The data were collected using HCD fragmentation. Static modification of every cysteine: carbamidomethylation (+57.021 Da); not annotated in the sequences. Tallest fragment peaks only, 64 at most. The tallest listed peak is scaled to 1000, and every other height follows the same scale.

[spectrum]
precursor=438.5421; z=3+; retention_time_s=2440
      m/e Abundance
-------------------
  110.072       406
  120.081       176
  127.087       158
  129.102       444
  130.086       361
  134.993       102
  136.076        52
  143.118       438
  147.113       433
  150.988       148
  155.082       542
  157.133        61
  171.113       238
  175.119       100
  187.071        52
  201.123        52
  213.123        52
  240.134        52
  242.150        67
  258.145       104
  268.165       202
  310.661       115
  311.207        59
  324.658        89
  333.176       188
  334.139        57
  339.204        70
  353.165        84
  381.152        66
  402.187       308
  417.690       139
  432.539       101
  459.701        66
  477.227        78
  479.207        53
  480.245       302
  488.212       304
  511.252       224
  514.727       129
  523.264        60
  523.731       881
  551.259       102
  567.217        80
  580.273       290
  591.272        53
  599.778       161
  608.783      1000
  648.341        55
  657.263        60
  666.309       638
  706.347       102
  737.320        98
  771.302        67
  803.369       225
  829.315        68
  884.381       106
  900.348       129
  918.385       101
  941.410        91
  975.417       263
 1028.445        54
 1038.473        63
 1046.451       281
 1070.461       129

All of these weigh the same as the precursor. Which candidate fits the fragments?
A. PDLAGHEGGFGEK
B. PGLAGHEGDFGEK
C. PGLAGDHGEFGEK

Selected: C, PGLAGDHGEFGEK. Matched ions (b and y): 7 for A, 16 for B and 21 for C.

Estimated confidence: confident, 99%
Peak annotations:
* 110.072 = immonium H
* 120.081 = immonium F
* 127.087 = a2
* 129.102 = y1-H2O
* 130.086 = y1-NH3
* 143.118 = internal GL-CO
* 147.113 = y1
* 155.082 = b2
* 171.113 = internal GL
* 187.071 = internal GE
* 242.150 = internal GLA
* 258.145 = y2-H2O
* 268.165 = b3
* 311.207 = a4
* 324.658 = b7++
* 333.176 = y3
* 334.139 = internal GEF
* 339.204 = b4
* 353.165 = b8++
* 381.152 = internal AGDH
* 402.187 = y7++
* 417.690 = b9++
* 432.539 = precursor-H2O+++
* 459.701 = y8++
* 479.207 = y9-H2O++
* 480.245 = y4
* 488.212 = y9++
* 511.252 = b6
* 514.727 = y10-H2O++
* 523.731 = y10++
* 580.273 = y11++
* 591.272 = y5-H2O
* 599.778 = y12-H2O++
* 608.783 = y12++
* 666.309 = y6
* 803.369 = y7
* 975.417 = y9
* 1028.445 = y10-H2O
* 1038.473 = b11
* 1046.451 = y10